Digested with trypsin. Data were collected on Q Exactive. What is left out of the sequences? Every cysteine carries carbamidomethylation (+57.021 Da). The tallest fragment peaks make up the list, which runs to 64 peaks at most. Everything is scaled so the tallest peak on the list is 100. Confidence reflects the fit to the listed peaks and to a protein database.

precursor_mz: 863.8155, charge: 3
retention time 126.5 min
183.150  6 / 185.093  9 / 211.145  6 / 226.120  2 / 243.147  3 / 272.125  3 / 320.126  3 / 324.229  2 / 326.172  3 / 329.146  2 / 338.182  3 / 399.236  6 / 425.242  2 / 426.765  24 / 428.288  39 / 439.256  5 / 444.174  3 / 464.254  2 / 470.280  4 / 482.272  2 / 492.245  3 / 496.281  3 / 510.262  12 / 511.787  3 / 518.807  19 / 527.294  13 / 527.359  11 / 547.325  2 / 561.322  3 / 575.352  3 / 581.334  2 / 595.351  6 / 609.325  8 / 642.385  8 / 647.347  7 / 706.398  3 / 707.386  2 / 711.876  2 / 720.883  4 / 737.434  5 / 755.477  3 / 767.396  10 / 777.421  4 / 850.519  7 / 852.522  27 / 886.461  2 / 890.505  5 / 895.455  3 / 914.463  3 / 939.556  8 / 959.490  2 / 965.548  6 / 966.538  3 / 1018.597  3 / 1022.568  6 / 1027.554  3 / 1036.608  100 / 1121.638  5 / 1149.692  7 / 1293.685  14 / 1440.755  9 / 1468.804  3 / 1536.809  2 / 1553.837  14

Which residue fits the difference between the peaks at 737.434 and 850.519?
Difference 113.085, in line with leucine or isoleucine (L/I) (residue mass 113.084).

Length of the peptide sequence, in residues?
It has 25 residues.

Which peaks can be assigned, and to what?
183.150 → internal-PL-CO
185.093 → internal-PS
211.145 → internal-PL
226.120 → b2-NH3
243.147 → b2
272.125 → internal-DGV
320.126 → internal-GDF
324.229 → internal-PLL
326.172 → internal-PLD
329.146 → internal-DGVG
399.236 → b4
425.242 → internal-PLDV
426.765 → y8^2
428.288 → y4
439.256 → internal-PLLD
470.280 → y9^2
496.281 → internal-PLLDG
510.262 → internal-PSPLD
511.787 → b10^2
518.807 → y10^2
527.294 → b5
527.359 → y5
561.322 → b11^2
575.352 → y11^2
595.351 → internal-PLLDGV
609.325 → internal-PSPLDV
642.385 → y6
647.347 → b13^2
706.398 → y13^2
711.876 → b14-H2O^2
720.883 → b14^2
737.434 → b7
777.421 → b15^2
850.519 → b8
852.522 → y8
939.556 → y9
965.548 → b9
1018.597 → y10-H2O
1022.568 → b10
1036.608 → y10
1121.638 → b11
1149.692 → y11
1293.685 → b13
1440.755 → b14
1468.804 → y14
1536.809 → b15-NH3
1553.837 → b15

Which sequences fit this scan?
NKGVQPLLDGVGDFLPSPLDVPAIK
Confidence in the match: 0.99

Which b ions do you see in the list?
b2, b4, b5, b7, b8, b9, b10, b11, b13, b14 and b15.

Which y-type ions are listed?
y4, y5, y6, y8, y9, y10, y11, y13 and y14.

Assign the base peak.
Ion: y10. m/z: 1036.608. Corresponds to the last 10 residues (PSPLDVPAIK), charge 1+.

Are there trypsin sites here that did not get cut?
The number of missed sites is 1: after K2.